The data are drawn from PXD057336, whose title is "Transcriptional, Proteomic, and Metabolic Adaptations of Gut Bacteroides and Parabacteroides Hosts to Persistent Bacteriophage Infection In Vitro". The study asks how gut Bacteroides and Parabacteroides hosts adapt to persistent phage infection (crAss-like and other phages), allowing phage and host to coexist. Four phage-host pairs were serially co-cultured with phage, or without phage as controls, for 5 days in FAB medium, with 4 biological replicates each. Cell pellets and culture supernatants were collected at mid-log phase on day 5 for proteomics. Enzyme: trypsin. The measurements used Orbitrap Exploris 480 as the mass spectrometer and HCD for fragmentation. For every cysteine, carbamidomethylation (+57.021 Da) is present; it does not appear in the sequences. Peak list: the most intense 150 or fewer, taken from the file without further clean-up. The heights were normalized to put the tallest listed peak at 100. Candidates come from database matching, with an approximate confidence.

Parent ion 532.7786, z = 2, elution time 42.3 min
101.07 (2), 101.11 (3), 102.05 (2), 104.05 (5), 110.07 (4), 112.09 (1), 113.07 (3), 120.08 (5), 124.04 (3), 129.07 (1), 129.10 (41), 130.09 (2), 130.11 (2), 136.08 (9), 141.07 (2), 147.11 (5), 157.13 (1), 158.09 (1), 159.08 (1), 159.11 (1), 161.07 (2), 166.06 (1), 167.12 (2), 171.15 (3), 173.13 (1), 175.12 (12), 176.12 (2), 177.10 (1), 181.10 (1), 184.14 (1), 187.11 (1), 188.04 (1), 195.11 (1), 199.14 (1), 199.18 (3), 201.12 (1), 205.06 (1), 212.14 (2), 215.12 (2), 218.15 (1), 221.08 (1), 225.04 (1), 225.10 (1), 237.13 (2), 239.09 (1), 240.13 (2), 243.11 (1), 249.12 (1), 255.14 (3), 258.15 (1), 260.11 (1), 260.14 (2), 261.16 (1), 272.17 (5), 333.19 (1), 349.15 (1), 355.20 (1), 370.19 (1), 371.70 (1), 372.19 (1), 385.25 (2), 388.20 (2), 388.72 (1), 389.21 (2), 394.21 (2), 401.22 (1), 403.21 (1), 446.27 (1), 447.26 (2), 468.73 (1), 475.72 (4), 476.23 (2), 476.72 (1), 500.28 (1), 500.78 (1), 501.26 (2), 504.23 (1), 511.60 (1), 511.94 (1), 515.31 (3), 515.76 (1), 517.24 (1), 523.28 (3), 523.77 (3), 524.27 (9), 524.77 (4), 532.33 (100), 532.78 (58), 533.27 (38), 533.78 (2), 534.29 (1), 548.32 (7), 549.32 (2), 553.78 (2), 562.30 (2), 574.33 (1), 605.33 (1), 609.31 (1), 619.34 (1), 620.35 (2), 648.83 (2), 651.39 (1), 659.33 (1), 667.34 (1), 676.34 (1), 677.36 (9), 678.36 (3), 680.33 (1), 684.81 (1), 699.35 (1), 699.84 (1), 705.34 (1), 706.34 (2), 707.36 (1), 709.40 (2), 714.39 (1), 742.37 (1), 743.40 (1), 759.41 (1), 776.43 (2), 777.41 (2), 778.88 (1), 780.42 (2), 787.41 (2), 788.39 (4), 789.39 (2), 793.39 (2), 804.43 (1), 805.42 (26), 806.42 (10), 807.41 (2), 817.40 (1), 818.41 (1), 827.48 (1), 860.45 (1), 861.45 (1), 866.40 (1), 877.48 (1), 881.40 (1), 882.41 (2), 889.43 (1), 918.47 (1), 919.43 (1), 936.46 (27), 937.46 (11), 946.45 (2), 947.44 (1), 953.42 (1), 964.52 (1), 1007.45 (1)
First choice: KMQEYLPR, 99%
PTMs: none
Theoretical neutral mass: 1063.5485 Da
Intensity explained: 41%
Cleavages seen: 7 of 7
Order taken from the database: none
Peaks accounted for: precursor(2+) (532.78) | y7 (936.46) | y6 (805.42) | y1 (175.12) | y7 M+1 (937.46) | y6 M+1 (806.42) | precursor-NH3(2+) (524.27) | y5 (677.36) | immonium Y (136.08) | y4 (548.32) | y2 (272.17) | immonium M (104.05) | precursor-NH3(2+) M+1 (524.77) | y6-NH3 (788.39) | precursor-H2O(2+) (523.77) | y2-NH3 (255.14) | a1 (101.11) | y5 M+1 (678.36) | immonium E (102.05) | b2 (260.14) | y1 M+1 (176.12) | y3 (385.25) | y6-H2O (787.41) | y6-NH3 M+1 (789.39) | immonium Q (101.07) | y6-H2O(2+) (394.21) | y4 M+1 (549.32) | b6 (793.39) | b3 (388.20) | y7-NH3 (919.43) | int. MQ (260.11) | y1-NH3 (158.09) | b4 (517.24) | b2-NH3 (243.11) | y7(2+) (468.73) | immonium R-NH3 (112.09) | y6(2+) (403.21)